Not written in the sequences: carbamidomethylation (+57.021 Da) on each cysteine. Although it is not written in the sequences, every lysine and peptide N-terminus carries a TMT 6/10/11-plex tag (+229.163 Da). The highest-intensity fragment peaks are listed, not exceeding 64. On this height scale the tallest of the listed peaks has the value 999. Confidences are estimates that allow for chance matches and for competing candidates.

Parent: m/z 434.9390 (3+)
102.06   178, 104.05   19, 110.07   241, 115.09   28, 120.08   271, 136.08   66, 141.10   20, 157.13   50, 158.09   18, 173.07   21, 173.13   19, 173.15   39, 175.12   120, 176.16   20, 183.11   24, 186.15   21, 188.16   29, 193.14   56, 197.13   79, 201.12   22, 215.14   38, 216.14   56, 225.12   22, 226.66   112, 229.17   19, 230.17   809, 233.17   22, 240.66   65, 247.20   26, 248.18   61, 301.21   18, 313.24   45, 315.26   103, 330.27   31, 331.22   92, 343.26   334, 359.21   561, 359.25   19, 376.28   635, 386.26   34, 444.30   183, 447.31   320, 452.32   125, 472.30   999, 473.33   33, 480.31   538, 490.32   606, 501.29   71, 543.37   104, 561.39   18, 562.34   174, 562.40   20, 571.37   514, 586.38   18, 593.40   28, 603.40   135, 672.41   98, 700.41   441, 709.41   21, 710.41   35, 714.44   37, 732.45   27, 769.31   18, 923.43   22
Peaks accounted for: 376.28 [y1] | 490.32 [y2] | 603.40 [y3] | 732.45 [y4] | 359.21 [b1] | 472.30 [b2] | 571.37 [b3] | 700.41 [b4] | 359.25 [y1-17] | 586.38 [y3-17] | 714.44 [y4-18] | 331.22 [a1] | 444.30 [a2] | 543.37 [a3] | 672.41 [a4] | 102.06 [imm. E] | 230.17 [whole tag]
ID: ELVELNK (confident, 99%)
Modified residues: only the fixed ones; Calculated mass: 1301.7960 Da; Mass error: -0.7 ppm; Share of listed intensity explained: 60%; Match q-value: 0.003; Protein's organism: Homo sapiens; Measured neutral mass: 1301.795 Da; Order taken from the database: none

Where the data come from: Species of origin: Homo sapiens. Digestion of the proteins employed trypsin. The spectra were recorded on Q Exactive HF-X. Fragment m/z values are singly charged equivalents where a charge could be assigned, and as recorded otherwise.